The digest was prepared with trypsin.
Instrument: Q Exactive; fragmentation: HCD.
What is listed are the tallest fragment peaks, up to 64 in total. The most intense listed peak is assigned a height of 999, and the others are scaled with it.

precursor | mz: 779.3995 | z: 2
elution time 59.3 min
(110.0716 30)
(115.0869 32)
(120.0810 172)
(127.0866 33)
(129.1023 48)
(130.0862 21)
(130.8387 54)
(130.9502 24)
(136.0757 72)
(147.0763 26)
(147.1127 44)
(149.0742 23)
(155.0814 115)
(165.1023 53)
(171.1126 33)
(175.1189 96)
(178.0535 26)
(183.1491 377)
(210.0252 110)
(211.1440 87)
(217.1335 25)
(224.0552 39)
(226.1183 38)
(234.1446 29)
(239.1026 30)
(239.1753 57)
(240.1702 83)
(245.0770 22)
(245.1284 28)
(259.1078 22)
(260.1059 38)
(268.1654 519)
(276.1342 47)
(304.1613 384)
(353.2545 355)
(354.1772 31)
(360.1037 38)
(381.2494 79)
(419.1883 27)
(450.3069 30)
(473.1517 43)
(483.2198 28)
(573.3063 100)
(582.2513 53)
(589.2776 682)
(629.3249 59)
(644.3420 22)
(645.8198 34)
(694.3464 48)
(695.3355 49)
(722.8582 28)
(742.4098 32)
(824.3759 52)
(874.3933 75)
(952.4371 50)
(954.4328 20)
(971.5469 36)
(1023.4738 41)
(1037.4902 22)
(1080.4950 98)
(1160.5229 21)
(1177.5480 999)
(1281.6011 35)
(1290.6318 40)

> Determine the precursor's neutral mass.
First m/z − 1.00728, then × 2: 1556.784 Da.

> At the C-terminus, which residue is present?
Arginine, symbol R.

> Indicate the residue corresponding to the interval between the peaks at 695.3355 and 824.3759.
With a residue mass of 129.0426, glutamate (E) matches the gap of 129.0404.

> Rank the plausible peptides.
IGPLPGAQEIYDER [99%]

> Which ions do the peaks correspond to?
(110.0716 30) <unknown>
(115.0869 32) <unknown>
(120.0810 172) <unknown>
(127.0866 33) <int GP-CO>
(129.1023 48) <unknown>
(130.0862 21) <unknown>
(130.8387 54) <unknown>
(130.9502 24) <unknown>
(136.0757 72) <imm. Y>
(147.0763 26) <unknown>
(147.1127 44) <unknown>
(149.0742 23) <unknown>
(155.0814 115) <int GP>
(165.1023 53) <unknown>
(171.1126 33) <b2>
(175.1189 96) <y1>
(178.0535 26) <unknown>
(183.1491 377) <int PL-CO>
(210.0252 110) <unknown>
(211.1440 87) <int PL>
(217.1335 25) <unknown>
(224.0552 39) <unknown>
(226.1183 38) <int PGA>
(234.1446 29) <unknown>
(239.1026 30) <unknown>
(239.1753 57) <unknown>
(240.1702 83) <a3>
(245.0770 22) <int DE>
(245.1284 28) <unknown>
(259.1078 22) <unknown>
(260.1059 38) <unknown>
(268.1654 519) <b3>
(276.1342 47) <unknown>
(304.1613 384) <y2>
(353.2545 355) <a4>
(354.1772 31) <int PGAQ>
(360.1037 38) <unknown>
(381.2494 79) <b4>
(419.1883 27) <y3>
(450.3069 30) <unknown>
(473.1517 43) <unknown>
(483.2198 28) <int PGAQE>
(573.3063 100) <unknown>
(582.2513 53) <y4>
(589.2776 682) <y10++>
(629.3249 59) <unknown>
(644.3420 22) <unknown>
(645.8198 34) <y11++>
(694.3464 48) <y12++>
(695.3355 49) <y5>
(722.8582 28) <y13++>
(742.4098 32) <unknown>
(824.3759 52) <y6>
(874.3933 75) <unknown>
(952.4371 50) <y7>
(954.4328 20) <unknown>
(971.5469 36) <unknown>
(1023.4738 41) <y8>
(1037.4902 22) <unknown>
(1080.4950 98) <y9>
(1160.5229 21) <y10-NH3>
(1177.5480 999) <y10>
(1281.6011 35) <unknown>
(1290.6318 40) <y11>